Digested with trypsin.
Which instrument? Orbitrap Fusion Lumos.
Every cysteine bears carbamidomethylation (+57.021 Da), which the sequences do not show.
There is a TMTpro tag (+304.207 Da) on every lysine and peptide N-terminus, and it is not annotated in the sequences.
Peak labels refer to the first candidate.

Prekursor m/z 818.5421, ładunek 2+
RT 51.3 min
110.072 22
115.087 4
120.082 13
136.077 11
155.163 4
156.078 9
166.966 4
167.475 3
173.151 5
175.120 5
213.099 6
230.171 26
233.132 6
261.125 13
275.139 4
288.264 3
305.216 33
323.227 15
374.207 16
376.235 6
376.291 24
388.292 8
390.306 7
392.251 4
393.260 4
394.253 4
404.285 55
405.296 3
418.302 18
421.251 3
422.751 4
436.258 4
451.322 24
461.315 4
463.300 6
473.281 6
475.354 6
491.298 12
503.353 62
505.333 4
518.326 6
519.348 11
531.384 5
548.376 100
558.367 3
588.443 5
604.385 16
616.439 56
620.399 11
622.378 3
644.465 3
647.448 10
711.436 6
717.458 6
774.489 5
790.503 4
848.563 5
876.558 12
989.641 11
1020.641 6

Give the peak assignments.
451.322 -> y(1) +K, 548.376 -> y(2) +P, 647.448 -> y(3) +V, 1020.641 -> y(6) +PYL, 404.285 -> b(1) +V, 503.353 -> b(2) +V, 616.439 -> b(3) +L, 876.558 -> b(5) +PY, 989.641 -> b(6) +L, 376.291 -> a(1), 475.354 -> a(2), 588.443 -> a(3), 848.563 -> a(5), 261.125 -> int PY, 374.207 -> int LPY, 473.281 -> int VLPY, 136.077 -> imm Y, 305.216 -> intact tag

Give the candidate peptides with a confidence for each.
VVLPYLVPK
Match confidence: firm

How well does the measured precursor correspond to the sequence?
Since the calculated m/z is 818.5383, the error works out to +4.6 ppm.

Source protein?
Stalled ribosome sensor GCN1 (Gcn1, E9PVA8), residues 2075 to 2083.